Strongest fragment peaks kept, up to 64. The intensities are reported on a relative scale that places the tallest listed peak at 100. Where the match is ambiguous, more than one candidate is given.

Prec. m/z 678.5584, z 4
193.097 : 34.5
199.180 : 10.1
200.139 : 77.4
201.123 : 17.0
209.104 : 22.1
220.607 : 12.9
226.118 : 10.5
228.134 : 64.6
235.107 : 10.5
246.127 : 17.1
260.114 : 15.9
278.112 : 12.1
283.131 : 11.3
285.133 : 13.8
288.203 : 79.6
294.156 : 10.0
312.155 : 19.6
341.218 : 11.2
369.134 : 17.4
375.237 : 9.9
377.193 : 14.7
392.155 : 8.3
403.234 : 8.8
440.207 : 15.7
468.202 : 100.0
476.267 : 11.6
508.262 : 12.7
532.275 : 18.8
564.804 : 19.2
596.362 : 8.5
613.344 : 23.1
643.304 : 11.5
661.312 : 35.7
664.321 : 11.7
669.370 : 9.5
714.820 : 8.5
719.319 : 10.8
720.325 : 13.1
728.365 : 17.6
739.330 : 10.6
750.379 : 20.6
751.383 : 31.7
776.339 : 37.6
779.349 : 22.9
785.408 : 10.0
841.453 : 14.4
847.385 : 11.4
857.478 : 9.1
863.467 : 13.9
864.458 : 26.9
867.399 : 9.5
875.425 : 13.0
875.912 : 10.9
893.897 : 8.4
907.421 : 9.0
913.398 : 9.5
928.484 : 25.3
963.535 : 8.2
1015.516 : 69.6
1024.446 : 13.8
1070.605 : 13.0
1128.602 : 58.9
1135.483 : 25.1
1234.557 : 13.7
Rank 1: HAC(cam)VPVDFEEVH(cam)VSSNADEEDIR (prob. 85%)
Precursor error: +4.3 ppm; Intensity explained: 37%; Protein match: Isocitrate dehydrogenase [NAD] subunit gamma 1, mitochondrial (Idh3g, P70404); Residues: 79-101; Taxon: Mus musculus; Measured neutral mass: 2710.204 Da; Order not shown by the fragments: H1-A2, F8-V11, S14-N16, I22-R23
Annotated peaks:
  468.202 b(4)+
  288.203 y(2)+
  776.339 y(6)+
  661.312 y(5)+
  1135.483 y(10)+
  779.349 b(7)+
  209.104 b(2)+
  312.155 int PVD
  532.275 y(4)+
  369.134 b(3)+
  440.207 a(4)+
  1024.446 y(17)++
  1234.557 y(11)+
  664.321 b(6)+
  643.304 y(5)-H2O+
  847.385 y(7)+
  283.131 b(5)++
  739.330 b(12)++
  403.234 y(3)+
  714.820 y(12)++

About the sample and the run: Organism: Mus musculus. Sample details: genotype: wild type. The protein sample was treated with trypsin for digestion. The mass spectrometer used was Q Exactive Plus, with HCD as the fragmentation method.